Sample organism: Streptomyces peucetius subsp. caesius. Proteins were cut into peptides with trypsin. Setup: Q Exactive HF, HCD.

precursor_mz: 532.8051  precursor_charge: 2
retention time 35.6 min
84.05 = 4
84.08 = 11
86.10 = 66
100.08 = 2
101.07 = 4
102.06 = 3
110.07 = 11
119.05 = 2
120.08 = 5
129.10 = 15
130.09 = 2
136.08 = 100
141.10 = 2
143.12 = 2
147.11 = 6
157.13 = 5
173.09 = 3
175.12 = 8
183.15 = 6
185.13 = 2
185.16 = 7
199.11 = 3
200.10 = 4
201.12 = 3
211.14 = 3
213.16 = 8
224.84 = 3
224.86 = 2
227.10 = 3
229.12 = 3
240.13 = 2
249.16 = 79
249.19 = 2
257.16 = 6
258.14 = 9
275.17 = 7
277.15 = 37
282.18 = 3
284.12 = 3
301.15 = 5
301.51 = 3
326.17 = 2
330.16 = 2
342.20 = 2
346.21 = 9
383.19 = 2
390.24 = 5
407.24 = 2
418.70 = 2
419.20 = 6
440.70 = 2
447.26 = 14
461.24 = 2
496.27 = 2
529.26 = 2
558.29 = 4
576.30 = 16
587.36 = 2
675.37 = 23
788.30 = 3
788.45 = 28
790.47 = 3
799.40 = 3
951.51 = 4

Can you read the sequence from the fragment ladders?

In neutral form, the 2+ precursor at m/z 532.8051 has a mass of 1063.596 Da.

y ladder as read from the C-terminus, with water plus a proton (19.018) as the base:
y1 147.11: +128.09 = K
y2 275.17: +128.06 = Q
y3 346.21: +71.04 = A
y4 447.26: +101.05 = T
y5 576.30: +129.04 = E
y6 675.37: +99.07 = V
y7 788.45: +113.08 = L/I
y8 951.51: +163.06 = Y
Interval from the last y ion to the full peptide (MH+): 113.09 = L/I

b series from the N-terminal end, starting value H+ (1.007):
b2 277.15: +276.14 = a gap consistent with L/I + Y
b3 390.24: +113.09 = L/I

The matched peptide reads LYLVETAQK and has a calculated mass of 1063.591 Da. Caveat: nothing in these steps tells L from I.

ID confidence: confident
Labelled peaks: 84.05 is immonium E-18; 84.08 is immonium K-17; 86.10 is immonium L/I; 101.07 is immonium Q; 102.06 is immonium E; 129.10 is y1-18; 130.09 is y1-17; 136.08 is immonium Y; 147.11 is y1; 173.09 is int TA; 185.16 is int LV-28; 200.10 is int AQ; 201.12 is int VE-28; 213.16 is int LV; 229.12 is int VE; 249.16 is a2; 257.16 is y2-18; 258.14 is y2-17; 275.17 is y2; 277.15 is b2; 301.15 is int TAQ; 330.16 is int VET; 342.20 is int LVE; 346.21 is y3; 390.24 is b3; 447.26 is y4; 558.29 is y5-18; 576.30 is y5; 675.37 is y6; 788.45 is y7; 951.51 is y8